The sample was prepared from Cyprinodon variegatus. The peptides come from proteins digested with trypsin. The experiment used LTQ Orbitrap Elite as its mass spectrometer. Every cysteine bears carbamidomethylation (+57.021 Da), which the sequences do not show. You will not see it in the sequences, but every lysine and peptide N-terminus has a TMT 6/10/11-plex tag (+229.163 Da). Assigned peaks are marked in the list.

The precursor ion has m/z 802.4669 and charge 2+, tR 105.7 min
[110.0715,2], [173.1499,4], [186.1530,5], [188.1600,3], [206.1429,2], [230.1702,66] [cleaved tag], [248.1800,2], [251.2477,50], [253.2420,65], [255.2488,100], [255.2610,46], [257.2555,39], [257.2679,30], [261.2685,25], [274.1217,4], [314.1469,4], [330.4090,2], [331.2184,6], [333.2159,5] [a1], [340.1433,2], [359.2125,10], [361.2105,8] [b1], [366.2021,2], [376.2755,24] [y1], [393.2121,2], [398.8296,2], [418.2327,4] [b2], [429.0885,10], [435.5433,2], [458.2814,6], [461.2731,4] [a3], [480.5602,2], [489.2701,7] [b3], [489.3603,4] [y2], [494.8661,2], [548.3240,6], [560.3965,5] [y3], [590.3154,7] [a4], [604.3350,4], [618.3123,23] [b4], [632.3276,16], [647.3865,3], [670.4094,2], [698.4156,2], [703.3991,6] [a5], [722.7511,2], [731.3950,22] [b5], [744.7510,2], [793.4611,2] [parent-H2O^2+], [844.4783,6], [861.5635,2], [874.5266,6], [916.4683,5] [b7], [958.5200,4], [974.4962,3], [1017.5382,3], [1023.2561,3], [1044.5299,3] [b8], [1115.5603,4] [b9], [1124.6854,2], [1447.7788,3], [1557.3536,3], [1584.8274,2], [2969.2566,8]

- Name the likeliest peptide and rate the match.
  MGAEIANQALK
Estimated confidence: 99%
Other contenders: -

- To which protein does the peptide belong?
  Proliferation-associated 2G4, b (A0A3Q2CZB4), residues 23 to 33.

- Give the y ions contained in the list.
  y1, y2 and y3.

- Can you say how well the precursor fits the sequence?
  m/z (calc) = 802.4657; error = +1.5 ppm.